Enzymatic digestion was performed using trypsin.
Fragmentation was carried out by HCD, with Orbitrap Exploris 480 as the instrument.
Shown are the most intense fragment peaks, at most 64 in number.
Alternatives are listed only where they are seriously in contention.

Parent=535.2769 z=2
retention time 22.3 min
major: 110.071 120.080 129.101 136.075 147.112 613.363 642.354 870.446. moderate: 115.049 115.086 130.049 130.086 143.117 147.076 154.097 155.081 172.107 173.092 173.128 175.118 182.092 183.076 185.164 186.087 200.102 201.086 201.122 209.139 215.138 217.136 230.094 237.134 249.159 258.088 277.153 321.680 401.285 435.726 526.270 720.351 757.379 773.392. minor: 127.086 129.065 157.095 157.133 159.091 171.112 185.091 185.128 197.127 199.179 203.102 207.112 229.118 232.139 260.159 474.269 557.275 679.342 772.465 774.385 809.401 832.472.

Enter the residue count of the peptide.
Residue count: 9.

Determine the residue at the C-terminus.
That is arginine (R).

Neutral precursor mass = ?
1068.539 Da, obtained as 2 × (m/z − 1.00728).

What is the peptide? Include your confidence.
QAPC[Carbamidomethyl]PDIIR (0.99)

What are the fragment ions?
* 175.12 = y1
* 401.29 = y3
* 613.36 = y5
* 773.39 = y6
* 870.45 = y7
* 435.73 = y7(2+)
* 200.10 = b2
* 182.09 = b2-H2O
* 183.08 = b2-NH3
* 172.11 = a2
* 526.27 = parent-H2O(2+)

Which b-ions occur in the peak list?
b2.

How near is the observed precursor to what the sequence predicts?
The calculated m/z equals 535.2766; accordingly, the error equals +0.6 ppm.

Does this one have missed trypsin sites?
Count: 0.